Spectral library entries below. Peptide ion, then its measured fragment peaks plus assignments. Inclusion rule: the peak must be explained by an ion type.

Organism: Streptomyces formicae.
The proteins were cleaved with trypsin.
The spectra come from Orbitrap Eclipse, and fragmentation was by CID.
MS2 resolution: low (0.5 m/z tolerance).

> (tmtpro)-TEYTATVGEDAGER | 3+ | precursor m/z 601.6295
[
(361.16 6) [y3]
(400.31 16) [b4++]
(432.17 4) [y4]
(526.80 100) [b7-H2O++]
(535.80 17) [b7++]
(547.31 7) [y5]
(564.27 13) [b8++]
(676.35 10) [y6]
(721.85 4) [b11++]
(733.33 63) [y7]
(734.28 15) [y7 13C]
(870.43 5) [b5]
(933.53 5) [y9]
]
Posterior probability: 99%

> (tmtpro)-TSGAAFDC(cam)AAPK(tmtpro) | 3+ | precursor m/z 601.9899
[
(274.69 12) [y2++]
(310.25 6) [y3++]
(406.19 3) [b1]
(451.28 6) [y1]
(547.70 31) [y7-H2O++]
(548.35 100) [y2]
(549.39 12) [y2 13C]
(557.71 5) [b8++]
(584.35 6) [b9-H2O++]
(593.25 13) [b9++]
(619.52 11) [y3 or y9-NH3++]
(628.74 84) [b10++]
(839.42 2) [b6]
(1256.53 5) [b10]
]
Posterior probability: 99%

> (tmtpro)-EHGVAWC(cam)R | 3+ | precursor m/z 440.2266
[
(286.19 47) [b2++]
(314.69 100) [b3++]
(335.10 4) [y2]
(364.18 56) [b4++]
(399.73 43) [b5++]
(434.24 60) [b1]
(521.23 32) [y3]
(522.26 11) [y3 13C]
(571.38 14) [b2]
(592.29 80) [y4]
(593.25 20) [y4 13C]
(628.30 6) [b3]
(691.42 17) [y5]
(692.37 5) [y5 13C]
(748.39 33) [y6]
(749.33 10) [y6 13C]
]
Posterior probability: 99%

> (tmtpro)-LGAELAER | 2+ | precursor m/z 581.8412
[
(175.06 19) [y1]
(418.27 51) [b1]
(488.22 86) [y4]
(546.33 20) [b3]
(572.81 81) [precursor-H2O++]
(675.36 100) [b4]
(745.36 69) [y7]
(788.49 46) [b5]
(859.50 42) [b6]
(988.56 92) [b7]
]
Posterior probability: 95%